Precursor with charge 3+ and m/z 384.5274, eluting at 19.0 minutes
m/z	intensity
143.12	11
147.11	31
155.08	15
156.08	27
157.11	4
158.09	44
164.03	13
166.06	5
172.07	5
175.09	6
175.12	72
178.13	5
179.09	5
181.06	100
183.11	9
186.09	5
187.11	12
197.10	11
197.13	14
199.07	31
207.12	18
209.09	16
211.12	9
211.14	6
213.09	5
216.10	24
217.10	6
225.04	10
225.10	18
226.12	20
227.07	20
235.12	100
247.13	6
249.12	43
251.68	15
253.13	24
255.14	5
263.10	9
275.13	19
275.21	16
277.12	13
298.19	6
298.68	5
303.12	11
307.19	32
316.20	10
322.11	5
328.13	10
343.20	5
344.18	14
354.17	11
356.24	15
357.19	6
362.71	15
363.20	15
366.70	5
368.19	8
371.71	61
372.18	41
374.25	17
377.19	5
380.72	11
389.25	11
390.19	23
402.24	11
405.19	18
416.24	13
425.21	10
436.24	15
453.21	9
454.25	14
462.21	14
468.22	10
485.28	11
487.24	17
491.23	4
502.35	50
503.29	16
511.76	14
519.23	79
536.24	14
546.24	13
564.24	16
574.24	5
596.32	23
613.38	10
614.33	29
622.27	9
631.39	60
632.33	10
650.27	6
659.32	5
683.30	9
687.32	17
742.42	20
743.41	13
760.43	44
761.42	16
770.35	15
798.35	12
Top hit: EDFEEARKK
Confidence: almost certain
PTMs: none | Chemical formula: C49H78N14O18 | Monoisotopic mass: 1150.5619 Da | Mass error: -1.3 ppm | Intensity explained: 25% | Bond coverage: 7 of 8 | Source protein: Argininosuccinate synthase (ASS1, A0A3Q2HRU5) | Protein positions: 120-128 | Organism: Equus caballus | Stretches of unproven order: A6-R7
Peaks accounted for: y1 147.11, b2-H2O 227.07, y4++ 251.68, y2 275.21, y5-H2O++ 307.19, y5++ 316.20, internal ARK 356.24, internal EAR 357.19, y6-H2O++ 371.71, y6++ 380.72, y7++ 454.25, internal EARK 485.28, y4 502.35, y8++ 511.76, y5-H2O 613.38, y5 631.39, y6-H2O 742.42, y6-NH3 743.41, y6 760.43

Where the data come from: Sample species: Equus caballus. The enzyme used for digestion was trypsin. Fragmentation | HCD.